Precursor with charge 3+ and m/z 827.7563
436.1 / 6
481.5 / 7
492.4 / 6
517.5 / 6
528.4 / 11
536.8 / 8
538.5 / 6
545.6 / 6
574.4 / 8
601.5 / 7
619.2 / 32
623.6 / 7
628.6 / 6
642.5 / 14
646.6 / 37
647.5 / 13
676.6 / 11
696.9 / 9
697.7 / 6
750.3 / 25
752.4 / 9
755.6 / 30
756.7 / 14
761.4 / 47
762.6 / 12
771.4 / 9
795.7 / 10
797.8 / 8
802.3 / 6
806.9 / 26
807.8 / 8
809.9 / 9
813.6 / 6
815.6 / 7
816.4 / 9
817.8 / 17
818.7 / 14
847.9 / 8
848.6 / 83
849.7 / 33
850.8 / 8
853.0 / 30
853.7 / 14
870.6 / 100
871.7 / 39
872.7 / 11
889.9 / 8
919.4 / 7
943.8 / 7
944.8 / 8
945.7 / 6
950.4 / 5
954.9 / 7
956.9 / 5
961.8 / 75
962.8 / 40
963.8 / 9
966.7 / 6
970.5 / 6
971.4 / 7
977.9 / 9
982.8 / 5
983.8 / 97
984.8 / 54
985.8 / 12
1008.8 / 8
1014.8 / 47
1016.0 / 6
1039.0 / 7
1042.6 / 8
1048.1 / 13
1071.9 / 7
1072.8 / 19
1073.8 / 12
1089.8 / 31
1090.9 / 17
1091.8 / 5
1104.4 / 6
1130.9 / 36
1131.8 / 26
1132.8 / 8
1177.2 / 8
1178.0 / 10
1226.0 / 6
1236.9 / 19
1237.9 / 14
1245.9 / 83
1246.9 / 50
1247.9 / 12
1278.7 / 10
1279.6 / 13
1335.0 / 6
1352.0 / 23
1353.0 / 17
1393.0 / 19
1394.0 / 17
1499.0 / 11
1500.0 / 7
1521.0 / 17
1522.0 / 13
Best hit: RLEENIDIFDFQLSDEEIKK [99%]
Mods: none
Error: +1.4 ppm
Share of listed intensity explained: 72%
Bonds covered: 13 of 19
Identified fragments:
870.6: b7
983.8: b8
848.6: y7
1245.9: b10
961.8: y8
984.8: b8 M+1
1246.9: b10 M+1
962.8: y8 M+1
871.7: b7 M+1
646.6: y5
1130.9: b9
849.7: y7 M+1
619.2: y10^2
1089.8: y9
755.6: b6
1131.8: b9 M+1
806.9: y13^2
750.3: y12^2
1352.0: y11
1072.8: y9-NH3
1393.0: b11
1236.9: y10
817.8: b13^2
1090.9: y9 M+1
1521.0: b12
1353.0: y11 M+1
1394.0: b11 M+1
756.7: b6 M+1
853.7: b7-NH3
642.5: b5
1237.9: y10 M+1
1522.0: b12 M+1
647.5: y5 M+1
1073.8: y9-NH3 M+1
676.6: y11^2
1499.0: y12
528.4: b4
977.9: y16^2
797.8: y13-H2O^2
944.8: y8-NH3
943.8: y8-H2O
1500.0: y12 M+1
623.6: b10^2
481.5: y8^2
966.7: b8-NH3
628.6: y5-H2O
545.6: y9^2
517.5: y4
436.1: b7^2
945.7: y8-NH3 M+1
1104.4: b18^2

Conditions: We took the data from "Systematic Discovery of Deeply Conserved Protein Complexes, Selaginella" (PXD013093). The biological source of the sample is Selaginella moellendorffii. Sample conditions: run type: fraction series; material: green tissue; extract: native protein extract, size exclusion chromatography; fraction: SEC fraction 26. Protease used: trypsin. Run on Orbitrap Fusion Lumos. MS2 resolution: low (0.5 m/z tolerance).